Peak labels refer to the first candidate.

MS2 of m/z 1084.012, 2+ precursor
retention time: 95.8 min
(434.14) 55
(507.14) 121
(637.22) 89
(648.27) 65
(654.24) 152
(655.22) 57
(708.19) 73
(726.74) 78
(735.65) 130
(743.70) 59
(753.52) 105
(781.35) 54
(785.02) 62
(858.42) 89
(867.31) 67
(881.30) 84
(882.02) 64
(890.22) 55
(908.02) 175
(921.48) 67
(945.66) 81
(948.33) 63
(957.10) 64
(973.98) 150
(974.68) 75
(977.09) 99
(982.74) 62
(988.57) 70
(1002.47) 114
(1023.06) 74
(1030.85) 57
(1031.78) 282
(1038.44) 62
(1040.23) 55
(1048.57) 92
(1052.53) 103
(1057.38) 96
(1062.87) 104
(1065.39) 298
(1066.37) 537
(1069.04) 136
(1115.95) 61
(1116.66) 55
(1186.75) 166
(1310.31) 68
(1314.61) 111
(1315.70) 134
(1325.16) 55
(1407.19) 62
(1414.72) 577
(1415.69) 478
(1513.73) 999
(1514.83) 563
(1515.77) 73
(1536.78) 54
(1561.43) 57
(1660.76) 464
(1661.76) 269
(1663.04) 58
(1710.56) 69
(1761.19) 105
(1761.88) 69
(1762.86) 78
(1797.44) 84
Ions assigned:
| m/z | ion |
|---|---|
| 507.14 | y5 |
| 654.24 | y6 |
| 753.52 | y7 |
| 1052.53 | y10 |
| 1186.75 | b11 |
| 1315.70 | b12 |
| 1414.72 | b13 |
| 1513.73 | b14 |
| 1660.76 | b15 |
| 1761.88 | b16 |
| 973.98 | b18^2+ |
| 637.22 | y6-NH3 |
| 1031.78 | b19^2+ or y19-H2O^2+ |
| 655.22 | y6 isotope |
| 1415.69 | b13 isotope |
| 1514.83 | b14 isotope |
| 1661.76 | b15 isotope |
| 1762.86 | b16 isotope |
Rank 1: SLGISPFHEFAEVVFTANDS (90%)
Chemical formula: C99H143N23O32; Matched intensity: 53%; Species: Bos taurus; Measured neutral mass: 2166.009 Da; Residues whose order the peaks leave open: S1-F10, A17-N18, D19-S20

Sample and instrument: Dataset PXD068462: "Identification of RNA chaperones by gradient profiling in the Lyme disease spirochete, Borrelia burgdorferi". Sample origin: Borreliella burgdorferi. Sample details: run type: fraction series; strain: B31-5A4; material: cell lysate; medium: BSK-II medium; extract: glycerol gradient 10-40% fraction; fraction: fraction 2. Cleaved with trypsin. Peptides were fragmented with CID and the spectra were recorded on LTQ Orbitrap Velos. Fragment tolerance: 0.5 m/z.